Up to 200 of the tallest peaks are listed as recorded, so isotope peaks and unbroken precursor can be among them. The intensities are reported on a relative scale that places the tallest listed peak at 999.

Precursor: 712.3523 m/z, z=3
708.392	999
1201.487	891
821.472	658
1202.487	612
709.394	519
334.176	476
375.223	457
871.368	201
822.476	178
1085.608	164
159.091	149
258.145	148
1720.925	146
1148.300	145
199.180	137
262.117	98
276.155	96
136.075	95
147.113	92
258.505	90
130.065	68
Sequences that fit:
1) WNRPDSDGGSEIIGYIVEK: 90%
Calculated monoisotopic mass: 2134.0331 Da
Intensity explained: 87%
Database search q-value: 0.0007
Source protein: Titin (Ttn, A2ASS6)
Position in protein: 25628-25646
Measured neutral mass: 2134.035 Da
Peak identities:
mz,ion
136.075,Y immonium
147.113,y(1)
159.091,W immonium
258.145,y(2)-H2O
276.155,y(2)
334.176,internal IGY
375.223,y(3)
708.392,y(6)
709.394,y(6) M+1
821.472,y(7)
822.476,y(7) M+1
871.368,b(7)
1201.487,b(11)
1202.487,b(11) M+1

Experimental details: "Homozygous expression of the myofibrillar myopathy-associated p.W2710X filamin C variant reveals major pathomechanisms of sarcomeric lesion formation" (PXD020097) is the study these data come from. The sample was obtained from Mus musculus. Sample details: material: soleus muscle fiber sarcoplasm, laser-microdissected; extract: tryptic digest. Proteins were subjected to digestion with trypsin. The instrument in this experiment was Q Exactive.